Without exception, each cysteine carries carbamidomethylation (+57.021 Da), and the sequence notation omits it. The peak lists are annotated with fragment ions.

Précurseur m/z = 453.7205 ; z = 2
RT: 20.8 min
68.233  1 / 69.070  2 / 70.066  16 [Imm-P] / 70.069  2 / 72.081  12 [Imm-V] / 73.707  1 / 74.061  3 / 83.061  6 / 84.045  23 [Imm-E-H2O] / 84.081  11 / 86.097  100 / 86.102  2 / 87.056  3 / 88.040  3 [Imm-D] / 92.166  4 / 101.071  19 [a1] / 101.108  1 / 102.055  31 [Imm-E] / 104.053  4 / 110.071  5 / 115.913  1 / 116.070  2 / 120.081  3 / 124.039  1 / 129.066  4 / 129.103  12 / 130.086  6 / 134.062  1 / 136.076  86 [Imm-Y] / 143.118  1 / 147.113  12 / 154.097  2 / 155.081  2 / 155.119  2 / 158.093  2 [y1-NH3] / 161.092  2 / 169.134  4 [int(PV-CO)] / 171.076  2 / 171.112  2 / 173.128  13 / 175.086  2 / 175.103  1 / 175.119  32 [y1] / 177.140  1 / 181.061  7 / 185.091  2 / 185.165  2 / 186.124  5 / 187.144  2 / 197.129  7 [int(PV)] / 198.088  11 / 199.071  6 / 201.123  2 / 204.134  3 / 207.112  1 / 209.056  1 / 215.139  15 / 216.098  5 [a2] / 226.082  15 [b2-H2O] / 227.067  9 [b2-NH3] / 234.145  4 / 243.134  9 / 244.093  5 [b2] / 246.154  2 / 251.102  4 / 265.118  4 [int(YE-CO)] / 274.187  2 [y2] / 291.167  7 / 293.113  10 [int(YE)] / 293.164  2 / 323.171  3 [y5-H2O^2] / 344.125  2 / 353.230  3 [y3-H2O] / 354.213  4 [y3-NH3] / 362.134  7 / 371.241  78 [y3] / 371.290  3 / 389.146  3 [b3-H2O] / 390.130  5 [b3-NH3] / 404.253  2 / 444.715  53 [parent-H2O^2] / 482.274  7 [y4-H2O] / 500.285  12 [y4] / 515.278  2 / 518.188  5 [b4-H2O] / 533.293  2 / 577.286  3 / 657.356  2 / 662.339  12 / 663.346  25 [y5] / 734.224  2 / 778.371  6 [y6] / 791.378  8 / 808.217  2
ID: QDYEPVR
Match probability: 99%
Modifications: none
Chemical formula: C39H59N11O14
Calculated mass: 905.4243 Da
Error: +2.4 ppm
Intensity explained: 58%
Neutral mass: 905.426 Da

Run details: Origin (species): Mus musculus. Sample conditions: material: brain tryptic digest; dose: 100 ng peptide injected. Proteolysis was carried out with trypsin. Fragmentation was carried out by HCD, with Q Exactive as the instrument.